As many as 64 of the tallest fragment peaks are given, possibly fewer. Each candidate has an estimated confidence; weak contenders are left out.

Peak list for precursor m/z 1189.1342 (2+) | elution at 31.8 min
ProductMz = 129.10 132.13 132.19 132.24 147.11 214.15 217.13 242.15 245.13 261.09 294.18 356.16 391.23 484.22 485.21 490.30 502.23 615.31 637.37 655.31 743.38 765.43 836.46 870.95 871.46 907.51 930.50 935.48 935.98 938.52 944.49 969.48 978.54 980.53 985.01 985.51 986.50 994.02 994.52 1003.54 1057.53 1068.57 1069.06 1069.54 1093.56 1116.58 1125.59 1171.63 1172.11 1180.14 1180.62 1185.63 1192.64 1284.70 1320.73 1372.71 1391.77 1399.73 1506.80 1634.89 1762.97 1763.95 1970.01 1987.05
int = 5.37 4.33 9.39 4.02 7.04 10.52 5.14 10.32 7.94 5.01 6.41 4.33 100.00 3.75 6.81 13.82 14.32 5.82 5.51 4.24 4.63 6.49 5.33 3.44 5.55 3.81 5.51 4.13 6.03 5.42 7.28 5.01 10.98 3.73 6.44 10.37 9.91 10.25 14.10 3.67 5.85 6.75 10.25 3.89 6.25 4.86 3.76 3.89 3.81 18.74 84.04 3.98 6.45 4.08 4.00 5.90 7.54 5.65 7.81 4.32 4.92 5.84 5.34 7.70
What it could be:
- QIMELGAKDAKVDAAAGAFVPFK [0.99]
Modifications: none
Elemental formula: C108H173N27O31S
Precursor mass error: +1.1 ppm
Bond coverage: 18 of 22
Protein: Cell division protein FtsA (Amuc_1101, B2UR42)
Taxon: Akkermansia muciniphila
Stretches of unproven order: Q1-I2, M3-E4, G6-A7, G17-A18
Interpreted peaks: y1+ +K = 147.11; y2+ +F = 294.18; y3+ +P = 391.23; y4+ +V = 490.30; y5+ +F = 637.37; y7+ +GA = 765.43; y8+ +A = 836.46; y9+ +A = 907.51; y10+ +A = 978.54; y11+ +D = 1093.56; y12+ +V = 1192.64; y13+ +K = 1320.73; y14+ +A = 1391.77; y15+ +D = 1506.80; y16+ +K = 1634.89; y19++ +LGA = 938.52; y21++ +ME = 1068.57; b2+ +QI = 242.15; b4+ +ME = 502.23; b5+ +L = 615.31; b7+ +GA = 743.38; b9+ +KD = 986.50; b10+ +A = 1057.53; b11+ +K = 1185.63; b12+ +V = 1284.70; b13+ +D = 1399.73; b18++ = 870.95; b19++ +F = 944.49; b20+ +V = 1987.05; b20++ = 994.02; y1-H2O+ = 129.10; y20-NH3++ = 994.52; b3-NH3+ = 356.16; b4-NH3+ = 485.21; b6-NH3+ = 655.31; b9-NH3+ = 969.48; b19-H2O++ = 935.48; b19-NH3++ = 935.98; b20-NH3+ = 1970.01; b20-H2O++ = 985.01; b20-NH3++ = 985.51; a2+ = 214.15; precursor-H2O++ = 1180.14; precursor-NH3++ = 1180.62; int. PF-CO = 217.13; int. PF = 245.13; int. ME = 261.09; b18++ isotope = 871.46

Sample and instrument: Derived from Akkermansia muciniphila ATCC BAA-835. Experimental condition: strain: MucT (ATCC BAA-835); material: cells; medium: basal medium; treatment: vehicle control; time: 21 h. The protease here was trypsin. Spectra were acquired by HCD fragmentation; the instrument was Orbitrap Exploris 480.